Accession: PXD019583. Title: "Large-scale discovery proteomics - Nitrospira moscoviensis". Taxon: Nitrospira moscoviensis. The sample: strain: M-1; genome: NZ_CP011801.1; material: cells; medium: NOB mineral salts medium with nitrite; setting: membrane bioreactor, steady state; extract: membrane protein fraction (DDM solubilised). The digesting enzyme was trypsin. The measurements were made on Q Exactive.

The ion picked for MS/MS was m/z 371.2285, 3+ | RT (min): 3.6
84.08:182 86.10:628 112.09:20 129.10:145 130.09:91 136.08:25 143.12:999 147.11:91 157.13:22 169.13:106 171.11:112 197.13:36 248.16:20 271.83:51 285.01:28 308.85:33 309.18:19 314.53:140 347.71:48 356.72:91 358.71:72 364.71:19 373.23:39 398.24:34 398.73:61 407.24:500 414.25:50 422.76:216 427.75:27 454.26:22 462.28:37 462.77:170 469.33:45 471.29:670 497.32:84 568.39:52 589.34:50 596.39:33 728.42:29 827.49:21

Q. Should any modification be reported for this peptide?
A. No, nothing to report.

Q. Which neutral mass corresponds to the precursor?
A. That works out to 1110.664 Da: (m/z − 1.00728) × 3.

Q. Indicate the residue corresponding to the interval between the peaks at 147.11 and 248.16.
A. The residue mass of threonine (T) is 101.05, which matches the gap of 101.05.

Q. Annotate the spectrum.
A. 147.11 (y1); 248.16 (y2); 589.34 (y5); 373.23 (y6++); 422.76 (y7++); 471.29 (y8++); 314.53 (y8+++); 171.11 (b2); 129.10 (y1-H2O); 130.09 (y1-NH3); 728.42 (y6-NH3); 364.71 (y6-NH3++); 827.49 (y7-NH3); 414.25 (y7-NH3++); 462.28 (y8-H2O++); 462.77 (y8-NH3++); 143.12 (a2); 169.13 (internal PV-CO); 197.13 (internal PV); 84.08 (imm(K-NH3)); 86.10 (imm(L/I)); 112.09 (imm(R-NH3))

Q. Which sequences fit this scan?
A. GLPVRGQRTK
Conf.: almost certain